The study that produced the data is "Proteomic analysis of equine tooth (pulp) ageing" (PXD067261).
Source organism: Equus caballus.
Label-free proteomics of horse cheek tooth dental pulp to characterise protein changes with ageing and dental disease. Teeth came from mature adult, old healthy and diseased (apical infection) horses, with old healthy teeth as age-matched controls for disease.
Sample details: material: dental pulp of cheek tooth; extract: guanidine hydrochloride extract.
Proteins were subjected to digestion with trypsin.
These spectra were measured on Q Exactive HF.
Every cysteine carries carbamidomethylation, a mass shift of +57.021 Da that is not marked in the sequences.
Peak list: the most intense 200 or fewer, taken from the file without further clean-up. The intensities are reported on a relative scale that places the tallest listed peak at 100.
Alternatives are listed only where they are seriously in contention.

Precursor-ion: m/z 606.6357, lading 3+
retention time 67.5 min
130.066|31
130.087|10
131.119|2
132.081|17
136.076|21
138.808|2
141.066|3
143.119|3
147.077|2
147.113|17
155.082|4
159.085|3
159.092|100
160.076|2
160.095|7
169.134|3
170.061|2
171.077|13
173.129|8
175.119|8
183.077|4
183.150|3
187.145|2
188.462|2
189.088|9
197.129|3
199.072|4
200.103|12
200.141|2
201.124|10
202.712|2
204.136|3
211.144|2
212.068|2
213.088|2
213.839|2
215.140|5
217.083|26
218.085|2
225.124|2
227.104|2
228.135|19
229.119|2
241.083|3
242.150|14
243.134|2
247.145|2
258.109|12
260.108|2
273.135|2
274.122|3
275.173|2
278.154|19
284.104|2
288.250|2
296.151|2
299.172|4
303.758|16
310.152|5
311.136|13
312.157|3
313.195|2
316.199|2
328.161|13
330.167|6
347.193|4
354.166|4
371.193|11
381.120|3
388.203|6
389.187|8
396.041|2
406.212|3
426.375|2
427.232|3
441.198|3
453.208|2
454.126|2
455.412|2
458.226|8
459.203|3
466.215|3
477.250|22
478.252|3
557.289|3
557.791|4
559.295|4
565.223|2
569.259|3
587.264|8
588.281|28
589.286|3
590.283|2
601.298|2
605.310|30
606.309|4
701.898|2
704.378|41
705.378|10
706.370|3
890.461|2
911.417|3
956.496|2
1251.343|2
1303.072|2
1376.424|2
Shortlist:
* TDLQEINNWVQAQMK (prob. 99%)
Modified residues: none | Formula: C78H124N22O26S | Error: +4.1 ppm | Matched intensity: 61% | Bond coverage: 10 of 14 | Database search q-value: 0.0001 | Residues the ladder does not order: T1-D2, I6-N8, V10-Q11
Peaks accounted for:
  147.113 y1 +K
  278.154 y2 +M
  406.212 y3 +Q
  477.250 y4 +A
  704.378 y6 +VQ
  890.461 y7 +W
  217.083 b2 +TD
  330.167 b3 +L
  458.226 b4 +Q
  587.264 b5 +E
  130.087 y1-NH3
  388.203 y3-H2O
  389.187 y3-NH3
  588.281 y5-NH3
  199.072 b2-H2O
  312.157 b3-H2O
  441.198 b4-NH3
  569.259 b5-H2O
  911.417 b8-NH3
  189.088 a2
  200.103 internal QA
  200.141 internal IN-CO
  201.124 internal DL-CO
  215.140 internal EI-CO
  225.124 internal EI-H2O
  228.135 internal IN
  229.119 internal DL
  242.150 internal LQ
  243.134 internal EI
  258.109 internal QE
  260.108 internal QM
  299.172 internal VQA
  328.161 internal QAQ
  371.193 internal LQE
  427.232 internal VQAQ
  459.203 internal QAQM
  159.092 imm W
  160.095 imm W iso1
  218.085 b2 iso1
  478.252 y4 iso1
  589.286 y5-NH3 iso1
  705.378 y6 iso1